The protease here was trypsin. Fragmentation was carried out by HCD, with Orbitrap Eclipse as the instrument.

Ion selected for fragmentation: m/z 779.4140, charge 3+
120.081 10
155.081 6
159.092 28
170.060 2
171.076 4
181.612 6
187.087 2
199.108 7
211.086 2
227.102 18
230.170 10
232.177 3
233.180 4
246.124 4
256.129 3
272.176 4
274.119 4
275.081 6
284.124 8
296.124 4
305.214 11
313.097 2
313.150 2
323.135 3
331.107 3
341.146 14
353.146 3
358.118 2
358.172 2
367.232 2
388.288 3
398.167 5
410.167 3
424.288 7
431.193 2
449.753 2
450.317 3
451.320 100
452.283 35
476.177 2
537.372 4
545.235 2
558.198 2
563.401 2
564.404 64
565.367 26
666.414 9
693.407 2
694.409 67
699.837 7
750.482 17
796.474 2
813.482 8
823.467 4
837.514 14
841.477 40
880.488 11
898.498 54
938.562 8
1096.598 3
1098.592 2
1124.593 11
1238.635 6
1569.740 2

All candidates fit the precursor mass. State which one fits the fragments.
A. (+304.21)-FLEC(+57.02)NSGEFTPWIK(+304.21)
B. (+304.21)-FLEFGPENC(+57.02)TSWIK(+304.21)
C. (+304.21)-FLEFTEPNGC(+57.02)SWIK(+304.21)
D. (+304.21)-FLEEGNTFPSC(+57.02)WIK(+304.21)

B = (+304.21)-FLEFGPENC(+57.02)TSWIK(+304.21). Count the b and y ions that match: 6 for A, 13 for B, 8 for C and 8 for D.

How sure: firm, 99%
Labelled peaks: imm. F = 120.081, internal GP = 155.081, imm. W = 159.092, internal PE-CO = 199.108, internal PE = 227.102, internal SW-CO = 246.124, internal SW = 274.119, internal NC(+57.02) = 275.081, internal GPE = 284.124, intact tag = 305.214, internal PEN-H2O = 323.135, internal PEN = 341.146, y3-NH3 2+ = 367.232, internal GPEN = 398.167, a1 = 424.288, internal EFGP = 431.193, y1 = 451.320, b1 = 452.283, a2 = 537.372, y2 = 564.404, b2 = 565.367, a3 = 666.414, b3 = 694.409, y3 = 750.482, a4 = 813.482, b4-H2O = 823.467, y4 = 837.514, b4 = 841.477, b5-H2O = 880.488, b5 = 898.498, y5 = 938.562, a7 = 1096.598, y6 = 1098.592, b7 = 1124.593, b8 = 1238.635